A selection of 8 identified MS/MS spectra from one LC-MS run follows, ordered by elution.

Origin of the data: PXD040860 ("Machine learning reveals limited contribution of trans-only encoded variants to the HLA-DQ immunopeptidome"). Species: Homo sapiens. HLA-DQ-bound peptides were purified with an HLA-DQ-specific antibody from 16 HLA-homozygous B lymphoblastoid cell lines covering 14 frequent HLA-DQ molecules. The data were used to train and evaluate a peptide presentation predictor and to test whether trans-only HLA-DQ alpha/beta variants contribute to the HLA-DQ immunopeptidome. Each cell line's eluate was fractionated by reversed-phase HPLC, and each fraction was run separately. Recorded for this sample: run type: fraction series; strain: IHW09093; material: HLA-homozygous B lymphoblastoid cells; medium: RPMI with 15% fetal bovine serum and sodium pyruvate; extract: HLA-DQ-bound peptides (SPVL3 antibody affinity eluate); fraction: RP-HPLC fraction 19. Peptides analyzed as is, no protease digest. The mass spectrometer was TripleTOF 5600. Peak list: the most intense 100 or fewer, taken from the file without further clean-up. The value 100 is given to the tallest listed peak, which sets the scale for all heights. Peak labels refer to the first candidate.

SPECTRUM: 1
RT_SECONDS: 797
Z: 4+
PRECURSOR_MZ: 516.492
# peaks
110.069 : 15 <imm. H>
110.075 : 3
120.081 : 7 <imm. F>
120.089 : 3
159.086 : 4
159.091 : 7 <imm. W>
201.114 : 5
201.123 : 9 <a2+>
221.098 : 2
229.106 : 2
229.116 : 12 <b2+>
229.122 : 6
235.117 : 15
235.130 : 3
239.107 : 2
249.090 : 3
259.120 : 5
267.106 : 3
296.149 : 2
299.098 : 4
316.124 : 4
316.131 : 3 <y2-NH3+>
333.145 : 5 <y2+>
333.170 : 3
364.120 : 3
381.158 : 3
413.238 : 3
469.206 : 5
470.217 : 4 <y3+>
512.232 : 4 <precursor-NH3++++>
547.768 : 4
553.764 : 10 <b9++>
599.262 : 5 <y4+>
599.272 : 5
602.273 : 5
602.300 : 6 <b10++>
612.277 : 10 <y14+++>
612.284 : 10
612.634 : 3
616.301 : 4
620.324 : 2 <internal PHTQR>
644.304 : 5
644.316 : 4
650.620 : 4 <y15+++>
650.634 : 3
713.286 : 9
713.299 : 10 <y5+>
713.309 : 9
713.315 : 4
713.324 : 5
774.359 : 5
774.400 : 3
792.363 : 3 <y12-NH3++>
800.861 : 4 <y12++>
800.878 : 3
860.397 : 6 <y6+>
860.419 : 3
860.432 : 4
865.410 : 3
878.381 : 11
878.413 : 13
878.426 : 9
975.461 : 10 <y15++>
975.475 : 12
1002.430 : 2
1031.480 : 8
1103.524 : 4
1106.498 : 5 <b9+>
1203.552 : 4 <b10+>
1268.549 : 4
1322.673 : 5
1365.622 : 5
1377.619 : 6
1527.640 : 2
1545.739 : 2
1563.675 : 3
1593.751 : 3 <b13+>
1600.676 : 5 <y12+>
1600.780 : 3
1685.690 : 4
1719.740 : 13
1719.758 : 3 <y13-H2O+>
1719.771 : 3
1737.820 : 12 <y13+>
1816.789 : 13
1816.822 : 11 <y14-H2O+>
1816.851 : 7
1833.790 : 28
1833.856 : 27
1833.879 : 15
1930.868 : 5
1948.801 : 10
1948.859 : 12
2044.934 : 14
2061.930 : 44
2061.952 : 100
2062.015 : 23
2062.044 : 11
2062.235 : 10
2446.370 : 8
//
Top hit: IDPHTQREEPFNEHWQ (0.99)
Modified residues: none; Chemical formula: C91H127N27O29; Calculated monoisotopic mass: 2061.9293 Da; Taxon: Homo sapiens; Neutral mass: 2061.939 Da; Order not shown by the fragments: T5-E9, W15-Q16

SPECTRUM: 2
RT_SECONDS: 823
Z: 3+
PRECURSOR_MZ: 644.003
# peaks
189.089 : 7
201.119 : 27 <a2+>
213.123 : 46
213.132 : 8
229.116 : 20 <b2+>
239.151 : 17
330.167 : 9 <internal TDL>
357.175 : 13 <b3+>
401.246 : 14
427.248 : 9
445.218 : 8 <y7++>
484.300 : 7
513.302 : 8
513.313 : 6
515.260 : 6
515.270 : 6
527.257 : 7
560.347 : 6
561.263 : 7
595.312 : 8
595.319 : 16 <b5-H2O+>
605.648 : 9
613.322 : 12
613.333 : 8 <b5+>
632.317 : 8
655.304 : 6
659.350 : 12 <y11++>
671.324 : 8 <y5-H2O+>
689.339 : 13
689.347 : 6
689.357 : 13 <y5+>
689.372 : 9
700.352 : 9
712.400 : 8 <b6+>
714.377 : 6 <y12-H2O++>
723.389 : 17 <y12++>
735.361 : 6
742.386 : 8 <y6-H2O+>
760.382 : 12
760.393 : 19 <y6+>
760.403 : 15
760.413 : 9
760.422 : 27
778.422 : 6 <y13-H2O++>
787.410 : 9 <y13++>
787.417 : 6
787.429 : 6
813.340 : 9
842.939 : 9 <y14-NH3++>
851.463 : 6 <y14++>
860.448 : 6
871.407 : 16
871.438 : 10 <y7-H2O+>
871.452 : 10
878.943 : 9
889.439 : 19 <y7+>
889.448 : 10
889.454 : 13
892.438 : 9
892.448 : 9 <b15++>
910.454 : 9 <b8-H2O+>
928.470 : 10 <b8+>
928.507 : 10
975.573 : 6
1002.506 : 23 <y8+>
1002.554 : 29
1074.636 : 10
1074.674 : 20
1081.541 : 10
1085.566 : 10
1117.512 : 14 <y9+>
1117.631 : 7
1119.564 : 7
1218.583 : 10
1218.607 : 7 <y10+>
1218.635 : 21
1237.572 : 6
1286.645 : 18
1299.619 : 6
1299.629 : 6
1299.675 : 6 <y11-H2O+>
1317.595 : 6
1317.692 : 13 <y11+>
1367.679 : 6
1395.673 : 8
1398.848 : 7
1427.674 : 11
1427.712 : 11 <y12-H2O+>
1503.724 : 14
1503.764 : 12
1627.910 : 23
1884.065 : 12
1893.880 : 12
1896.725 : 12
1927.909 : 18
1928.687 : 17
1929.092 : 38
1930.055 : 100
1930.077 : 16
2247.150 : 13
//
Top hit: DLQKQVTDLEAEREQK (0.99)
Modified residues: none; Chemical formula: C80H136N24O31; Calculated monoisotopic mass: 1928.9803 Da; Taxon: Homo sapiens; Neutral mass: 1928.987 Da; Order not shown by the fragments: D1-L2, E12-Q15

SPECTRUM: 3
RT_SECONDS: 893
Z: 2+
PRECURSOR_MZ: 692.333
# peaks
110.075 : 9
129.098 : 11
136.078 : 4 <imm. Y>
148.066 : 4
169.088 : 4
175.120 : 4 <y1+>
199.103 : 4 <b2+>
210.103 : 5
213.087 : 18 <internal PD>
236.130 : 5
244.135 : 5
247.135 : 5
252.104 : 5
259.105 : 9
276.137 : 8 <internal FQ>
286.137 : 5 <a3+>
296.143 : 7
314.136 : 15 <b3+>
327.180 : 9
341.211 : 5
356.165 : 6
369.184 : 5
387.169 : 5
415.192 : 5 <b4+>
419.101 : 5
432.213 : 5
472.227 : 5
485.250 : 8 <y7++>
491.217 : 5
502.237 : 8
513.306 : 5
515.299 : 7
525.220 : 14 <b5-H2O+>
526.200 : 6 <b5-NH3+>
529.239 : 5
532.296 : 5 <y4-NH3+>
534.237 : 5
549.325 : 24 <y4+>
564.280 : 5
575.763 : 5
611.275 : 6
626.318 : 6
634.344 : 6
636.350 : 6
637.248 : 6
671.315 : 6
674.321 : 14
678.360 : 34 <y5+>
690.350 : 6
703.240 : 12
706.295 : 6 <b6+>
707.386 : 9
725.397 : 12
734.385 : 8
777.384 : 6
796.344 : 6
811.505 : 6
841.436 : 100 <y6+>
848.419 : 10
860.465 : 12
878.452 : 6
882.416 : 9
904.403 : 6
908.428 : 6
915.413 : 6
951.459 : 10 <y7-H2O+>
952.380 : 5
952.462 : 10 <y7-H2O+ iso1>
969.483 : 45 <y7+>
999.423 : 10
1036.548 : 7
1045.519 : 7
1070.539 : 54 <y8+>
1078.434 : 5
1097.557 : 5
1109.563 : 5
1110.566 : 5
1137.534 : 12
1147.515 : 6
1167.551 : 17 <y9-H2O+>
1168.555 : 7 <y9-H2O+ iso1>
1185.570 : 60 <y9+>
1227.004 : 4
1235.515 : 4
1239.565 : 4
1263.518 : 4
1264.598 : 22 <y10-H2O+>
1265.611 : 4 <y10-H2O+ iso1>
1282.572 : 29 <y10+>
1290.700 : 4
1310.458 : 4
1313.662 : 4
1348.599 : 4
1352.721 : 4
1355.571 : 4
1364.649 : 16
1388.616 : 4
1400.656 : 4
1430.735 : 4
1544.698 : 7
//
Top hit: TPDTQYEFQVR (0.99)
Modified residues: none; Chemical formula: C61H90N16O21; Calculated monoisotopic mass: 1382.6466 Da; Taxon: Homo sapiens; Neutral mass: 1382.651 Da; Order not shown by the fragments: F8-V10

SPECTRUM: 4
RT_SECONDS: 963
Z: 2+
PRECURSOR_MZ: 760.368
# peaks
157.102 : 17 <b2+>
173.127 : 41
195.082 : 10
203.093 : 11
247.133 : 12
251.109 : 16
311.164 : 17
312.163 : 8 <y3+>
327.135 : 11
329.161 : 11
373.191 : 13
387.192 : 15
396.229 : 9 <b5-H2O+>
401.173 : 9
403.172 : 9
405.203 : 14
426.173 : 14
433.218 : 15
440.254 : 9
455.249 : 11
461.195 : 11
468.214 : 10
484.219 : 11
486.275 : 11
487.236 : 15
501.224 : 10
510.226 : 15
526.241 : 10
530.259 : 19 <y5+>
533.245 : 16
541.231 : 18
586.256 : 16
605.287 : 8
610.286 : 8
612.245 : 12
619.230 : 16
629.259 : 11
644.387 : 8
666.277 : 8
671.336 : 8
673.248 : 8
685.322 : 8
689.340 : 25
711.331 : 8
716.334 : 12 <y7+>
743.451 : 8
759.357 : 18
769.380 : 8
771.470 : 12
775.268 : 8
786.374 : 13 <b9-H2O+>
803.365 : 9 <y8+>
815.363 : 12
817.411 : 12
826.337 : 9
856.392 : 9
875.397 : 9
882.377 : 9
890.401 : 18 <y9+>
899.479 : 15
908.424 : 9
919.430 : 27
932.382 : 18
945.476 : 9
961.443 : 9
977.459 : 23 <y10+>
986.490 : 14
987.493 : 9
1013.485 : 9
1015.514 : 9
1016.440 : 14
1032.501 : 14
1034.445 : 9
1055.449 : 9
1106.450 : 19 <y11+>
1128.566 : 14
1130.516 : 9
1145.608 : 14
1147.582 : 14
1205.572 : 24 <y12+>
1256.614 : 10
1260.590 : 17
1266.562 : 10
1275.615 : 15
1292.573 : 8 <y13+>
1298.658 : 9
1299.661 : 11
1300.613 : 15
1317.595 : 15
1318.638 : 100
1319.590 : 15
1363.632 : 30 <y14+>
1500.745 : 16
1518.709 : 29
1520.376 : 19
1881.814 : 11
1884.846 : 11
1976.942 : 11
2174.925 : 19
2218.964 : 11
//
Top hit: GVASVESSSGEAFHVG (0.90)
Modified residues: none; Chemical formula: C64H98N18O25; Calculated monoisotopic mass: 1518.6951 Da; Taxon: Bos taurus; Neutral mass: 1518.721 Da; Order not shown by the fragments: G1-V2, G10-E11, A12-F13, H14-G16

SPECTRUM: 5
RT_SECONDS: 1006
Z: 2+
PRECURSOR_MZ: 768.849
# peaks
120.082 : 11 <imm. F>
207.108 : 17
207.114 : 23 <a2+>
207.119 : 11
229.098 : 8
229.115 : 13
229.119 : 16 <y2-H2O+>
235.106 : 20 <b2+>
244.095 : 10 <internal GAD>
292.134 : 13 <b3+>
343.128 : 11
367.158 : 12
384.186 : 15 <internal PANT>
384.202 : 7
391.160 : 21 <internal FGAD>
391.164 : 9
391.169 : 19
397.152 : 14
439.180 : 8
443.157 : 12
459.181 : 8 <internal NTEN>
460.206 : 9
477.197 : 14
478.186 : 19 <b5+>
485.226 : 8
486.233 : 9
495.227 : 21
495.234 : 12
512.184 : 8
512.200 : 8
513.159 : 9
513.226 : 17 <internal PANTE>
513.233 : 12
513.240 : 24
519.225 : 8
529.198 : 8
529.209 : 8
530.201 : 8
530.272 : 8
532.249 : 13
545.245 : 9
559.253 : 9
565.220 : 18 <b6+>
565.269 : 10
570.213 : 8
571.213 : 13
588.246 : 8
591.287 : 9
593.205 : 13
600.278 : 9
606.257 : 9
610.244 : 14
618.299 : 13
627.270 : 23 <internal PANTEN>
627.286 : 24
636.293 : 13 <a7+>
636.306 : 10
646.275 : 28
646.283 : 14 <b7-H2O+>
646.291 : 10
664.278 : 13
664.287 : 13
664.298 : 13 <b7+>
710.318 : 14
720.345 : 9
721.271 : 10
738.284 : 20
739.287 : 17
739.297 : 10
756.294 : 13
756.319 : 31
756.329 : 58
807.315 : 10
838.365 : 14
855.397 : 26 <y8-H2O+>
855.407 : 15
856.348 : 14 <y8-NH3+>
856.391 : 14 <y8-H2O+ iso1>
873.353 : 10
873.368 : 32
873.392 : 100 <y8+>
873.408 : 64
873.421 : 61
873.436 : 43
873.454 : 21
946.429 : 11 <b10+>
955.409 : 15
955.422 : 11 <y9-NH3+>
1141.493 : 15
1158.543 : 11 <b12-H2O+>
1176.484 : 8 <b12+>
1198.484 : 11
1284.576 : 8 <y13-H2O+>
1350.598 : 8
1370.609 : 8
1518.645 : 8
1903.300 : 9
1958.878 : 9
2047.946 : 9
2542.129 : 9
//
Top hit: SFGADSVPANTENEV (0.99)
Modified residues: none; Chemical formula: C64H97N17O27; Calculated monoisotopic mass: 1535.6740 Da; Taxon: Homo sapiens; Neutral mass: 1535.683 Da; Order not shown by the fragments: S1-F2, A4-D5, P8-N10, T11-E12, N13-V15

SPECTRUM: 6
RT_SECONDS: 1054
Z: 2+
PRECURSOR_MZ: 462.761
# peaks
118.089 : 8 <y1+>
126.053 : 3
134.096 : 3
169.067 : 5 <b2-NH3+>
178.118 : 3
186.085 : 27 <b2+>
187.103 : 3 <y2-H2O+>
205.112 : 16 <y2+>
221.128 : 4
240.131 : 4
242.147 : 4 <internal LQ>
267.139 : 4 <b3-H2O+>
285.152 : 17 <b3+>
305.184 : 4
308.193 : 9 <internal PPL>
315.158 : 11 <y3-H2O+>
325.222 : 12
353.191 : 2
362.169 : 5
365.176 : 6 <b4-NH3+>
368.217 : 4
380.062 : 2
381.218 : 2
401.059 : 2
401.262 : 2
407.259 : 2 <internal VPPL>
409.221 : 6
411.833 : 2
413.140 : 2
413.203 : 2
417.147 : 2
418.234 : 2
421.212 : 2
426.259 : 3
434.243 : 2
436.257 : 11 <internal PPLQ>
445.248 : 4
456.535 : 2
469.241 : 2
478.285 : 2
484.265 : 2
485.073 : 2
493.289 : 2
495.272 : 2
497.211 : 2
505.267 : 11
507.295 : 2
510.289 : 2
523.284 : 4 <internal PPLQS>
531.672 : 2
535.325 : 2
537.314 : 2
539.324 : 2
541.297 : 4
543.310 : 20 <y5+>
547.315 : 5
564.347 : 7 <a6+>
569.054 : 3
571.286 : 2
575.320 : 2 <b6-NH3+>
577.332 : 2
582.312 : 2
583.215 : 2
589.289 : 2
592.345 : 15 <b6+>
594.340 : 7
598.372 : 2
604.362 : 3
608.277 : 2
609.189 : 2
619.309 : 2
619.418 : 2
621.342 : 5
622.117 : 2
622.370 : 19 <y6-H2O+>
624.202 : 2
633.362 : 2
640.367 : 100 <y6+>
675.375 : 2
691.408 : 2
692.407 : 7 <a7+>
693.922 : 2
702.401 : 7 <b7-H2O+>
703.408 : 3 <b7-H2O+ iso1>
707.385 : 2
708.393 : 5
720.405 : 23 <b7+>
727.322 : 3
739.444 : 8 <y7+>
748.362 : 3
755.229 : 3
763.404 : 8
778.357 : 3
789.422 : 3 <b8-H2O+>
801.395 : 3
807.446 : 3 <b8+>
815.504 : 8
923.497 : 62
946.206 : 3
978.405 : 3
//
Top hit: GQVPPLQSV (0.85); else anything else (0.15)
Modified residues: none; Chemical formula: C41H69N11O13; Calculated monoisotopic mass: 923.5076 Da; Taxon: Homo sapiens; Neutral mass: 923.507 Da; Order not shown by the fragments: G1-Q2, P5-L6

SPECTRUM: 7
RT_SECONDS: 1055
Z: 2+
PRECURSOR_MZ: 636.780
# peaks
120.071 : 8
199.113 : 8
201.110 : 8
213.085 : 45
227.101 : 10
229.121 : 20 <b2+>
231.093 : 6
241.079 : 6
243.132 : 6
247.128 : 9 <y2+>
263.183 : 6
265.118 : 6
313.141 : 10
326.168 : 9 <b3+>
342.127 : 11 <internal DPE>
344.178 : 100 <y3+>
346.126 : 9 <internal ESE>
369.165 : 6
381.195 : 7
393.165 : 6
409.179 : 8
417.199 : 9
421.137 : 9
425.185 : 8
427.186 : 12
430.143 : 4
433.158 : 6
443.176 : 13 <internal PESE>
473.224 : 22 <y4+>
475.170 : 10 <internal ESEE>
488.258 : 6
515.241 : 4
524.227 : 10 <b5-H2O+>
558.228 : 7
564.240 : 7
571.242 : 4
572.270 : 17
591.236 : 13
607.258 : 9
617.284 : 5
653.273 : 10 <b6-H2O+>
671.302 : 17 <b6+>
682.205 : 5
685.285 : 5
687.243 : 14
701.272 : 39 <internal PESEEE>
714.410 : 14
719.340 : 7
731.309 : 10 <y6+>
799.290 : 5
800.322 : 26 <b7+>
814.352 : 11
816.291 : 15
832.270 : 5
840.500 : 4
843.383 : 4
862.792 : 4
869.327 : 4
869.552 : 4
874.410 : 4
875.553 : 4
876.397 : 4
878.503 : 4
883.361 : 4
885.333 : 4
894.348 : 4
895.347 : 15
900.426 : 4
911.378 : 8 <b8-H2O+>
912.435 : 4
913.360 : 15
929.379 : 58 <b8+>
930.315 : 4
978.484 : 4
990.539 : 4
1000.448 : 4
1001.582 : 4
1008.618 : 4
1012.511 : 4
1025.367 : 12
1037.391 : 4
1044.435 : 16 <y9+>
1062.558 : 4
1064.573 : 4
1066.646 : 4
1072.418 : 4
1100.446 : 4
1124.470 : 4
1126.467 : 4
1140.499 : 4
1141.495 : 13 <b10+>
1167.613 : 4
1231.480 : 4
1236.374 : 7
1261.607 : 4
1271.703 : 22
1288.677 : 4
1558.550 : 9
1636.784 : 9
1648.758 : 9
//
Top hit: IDPESEEEPDL (0.98)
Modified residues: none; Chemical formula: C53H81N11O25; Calculated monoisotopic mass: 1271.5405 Da; Taxon: Homo sapiens; Neutral mass: 1271.545 Da; Order not shown by the fragments: I1-D2, E4-S5

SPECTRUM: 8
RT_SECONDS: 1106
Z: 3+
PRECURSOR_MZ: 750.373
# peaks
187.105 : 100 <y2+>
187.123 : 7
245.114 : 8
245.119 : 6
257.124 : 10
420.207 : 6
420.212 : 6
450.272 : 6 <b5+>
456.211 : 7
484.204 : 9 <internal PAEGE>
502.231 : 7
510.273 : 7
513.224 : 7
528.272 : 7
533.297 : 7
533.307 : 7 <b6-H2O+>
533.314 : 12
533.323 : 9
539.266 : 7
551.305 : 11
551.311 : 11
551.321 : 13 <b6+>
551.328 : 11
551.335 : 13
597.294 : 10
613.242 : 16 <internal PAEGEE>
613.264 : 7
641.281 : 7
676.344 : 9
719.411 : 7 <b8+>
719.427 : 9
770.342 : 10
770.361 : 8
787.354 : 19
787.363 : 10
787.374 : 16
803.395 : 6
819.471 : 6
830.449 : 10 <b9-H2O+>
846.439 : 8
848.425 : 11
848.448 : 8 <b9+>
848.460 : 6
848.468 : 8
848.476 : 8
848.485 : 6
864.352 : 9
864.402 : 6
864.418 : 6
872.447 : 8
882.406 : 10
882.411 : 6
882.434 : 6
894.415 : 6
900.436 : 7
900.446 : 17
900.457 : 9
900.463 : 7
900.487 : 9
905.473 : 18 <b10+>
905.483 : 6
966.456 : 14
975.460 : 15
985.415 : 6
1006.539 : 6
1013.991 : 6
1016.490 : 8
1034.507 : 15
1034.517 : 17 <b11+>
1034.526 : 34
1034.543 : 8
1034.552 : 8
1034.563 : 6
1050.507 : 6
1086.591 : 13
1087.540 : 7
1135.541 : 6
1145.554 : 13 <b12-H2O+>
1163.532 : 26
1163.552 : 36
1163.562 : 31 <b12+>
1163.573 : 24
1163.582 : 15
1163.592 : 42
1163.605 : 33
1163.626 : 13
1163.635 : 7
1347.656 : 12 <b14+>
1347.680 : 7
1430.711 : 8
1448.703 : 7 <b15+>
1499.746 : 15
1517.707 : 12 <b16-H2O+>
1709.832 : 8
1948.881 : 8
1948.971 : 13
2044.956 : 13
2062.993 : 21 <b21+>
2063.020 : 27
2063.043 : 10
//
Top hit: LPAPATPAEGEEPSTSGTQQLPA (0.90)
Modified residues: none; Chemical formula: C96H153N25O37; Calculated monoisotopic mass: 2248.0859 Da; Taxon: Homo sapiens; Neutral mass: 2248.097 Da; Order not shown by the fragments: L1-A5, P7-A8, P13-S14, S16-L21, P22-A23